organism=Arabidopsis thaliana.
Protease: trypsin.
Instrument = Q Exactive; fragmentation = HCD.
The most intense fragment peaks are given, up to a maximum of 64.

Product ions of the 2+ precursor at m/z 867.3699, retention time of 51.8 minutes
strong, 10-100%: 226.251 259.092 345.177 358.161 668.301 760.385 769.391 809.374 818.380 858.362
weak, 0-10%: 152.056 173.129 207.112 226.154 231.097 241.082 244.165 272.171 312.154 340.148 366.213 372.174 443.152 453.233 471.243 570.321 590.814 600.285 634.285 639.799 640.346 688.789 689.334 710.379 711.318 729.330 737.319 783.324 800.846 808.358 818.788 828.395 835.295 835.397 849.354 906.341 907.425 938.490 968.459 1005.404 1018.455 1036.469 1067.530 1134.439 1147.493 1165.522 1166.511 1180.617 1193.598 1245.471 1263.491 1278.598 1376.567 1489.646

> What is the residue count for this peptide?
Peptide length = 14 residues.

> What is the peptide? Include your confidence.
EEVIEEVAS[Phospho]PKS[Phospho]EK (prob. 99%)

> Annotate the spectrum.
- 226.154: int. PK
- 231.097: a_2
- 241.082: b_2-H2O
- 259.092: b_2
- 340.148: b_3-H2O
- 345.177: y_3-H3PO4
- 358.161: b_3
- 372.174: int. IEE
- 443.152: y_3
- 453.233: b_4-H2O
- 471.243: b_4
- 570.321: y_5-H3PO4
- 600.285: b_5
- 639.799: y_11-H3PO4 2+
- 668.301: y_5
- 688.789: y_11 2+
- 689.334: y_12-H3PO4 2+
- 711.318: b_6-H2O
- 729.330: b_6
- 737.319: y_6-H3PO4
- 808.358: y_7-H3PO4
- 818.380: parent-H3PO4 2+
- 828.395: b_7
- 835.295: y_6
- 858.362: parent-H2O 2+
- 906.341: y_7
- 907.425: y_8-H3PO4
- 968.459: b_9-H3PO4
- 1005.404: y_8
- 1036.469: y_9-H3PO4
- 1134.439: y_9
- 1165.522: y_10-H3PO4
- 1193.598: b_11-H3PO4
- 1245.471: y_10-H2O
- 1263.491: y_10
- 1278.598: y_11-H3PO4
- 1376.567: y_11
- 1489.646: b_13-H3PO4

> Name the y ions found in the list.
y3, y5, y6, y7, y8, y9, y10 and y11.

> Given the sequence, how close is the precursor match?
The expected m/z is 867.3677, making the error +2.5 ppm.

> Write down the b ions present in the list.
b2, b3, b4, b5, b6 and b7.

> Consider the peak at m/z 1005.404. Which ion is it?
m/z 1005.404 corresponds to y_8, i.e. the last 8 residues (VASPKSEK), charge 1+.